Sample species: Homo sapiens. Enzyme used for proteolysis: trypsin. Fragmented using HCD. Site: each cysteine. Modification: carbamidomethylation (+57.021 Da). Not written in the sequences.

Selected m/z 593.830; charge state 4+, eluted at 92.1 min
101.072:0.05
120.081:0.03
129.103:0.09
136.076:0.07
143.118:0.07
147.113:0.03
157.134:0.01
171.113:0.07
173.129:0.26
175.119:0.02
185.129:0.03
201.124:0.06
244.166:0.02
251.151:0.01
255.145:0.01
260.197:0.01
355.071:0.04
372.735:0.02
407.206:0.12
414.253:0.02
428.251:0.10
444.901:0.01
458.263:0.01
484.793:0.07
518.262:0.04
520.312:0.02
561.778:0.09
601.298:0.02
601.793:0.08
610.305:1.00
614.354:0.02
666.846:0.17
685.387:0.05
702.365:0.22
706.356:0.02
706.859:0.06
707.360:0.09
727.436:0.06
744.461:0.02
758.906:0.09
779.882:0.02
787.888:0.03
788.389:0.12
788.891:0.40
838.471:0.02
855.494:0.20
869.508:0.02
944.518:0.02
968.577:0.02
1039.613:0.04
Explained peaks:
175.119,y1 +R
518.262,y9²⁺
561.778,y10²⁺ +S
610.305,y11²⁺ +P
407.206,y11³⁺
666.846,y12²⁺ +L
444.901,y12³⁺
702.365,y13²⁺ +A
758.906,y14²⁺ +I
171.113,b2 +AV
614.354,b6
727.436,b7 +I
855.494,b8 +Q
428.251,b8²⁺
968.577,b9 +I
484.793,b9²⁺
1039.613,b10 +A
520.312,b10²⁺
255.145,y2-NH3
601.298,y11-H2O²⁺
601.793,y11-NH3²⁺
838.471,b8-NH3
143.118,a2
157.134,internal IA-CO
185.129,internal IA
458.263,internal KTDI
101.072,immonium Q
136.076,immonium Y
Potential peptides:
1. AVVKTDIQIALPSGCYGRVAPR at M+1, 90%
Modified residues: only the fixed ones
Intensity explained: 66%
Bonds covered: 10 of 21
Protein's organism: Homo sapiens
Measured neutral mass: 2371.291 Da (M+1 peak)
Order taken from the database: A1-V2, V3-D6, G14-P21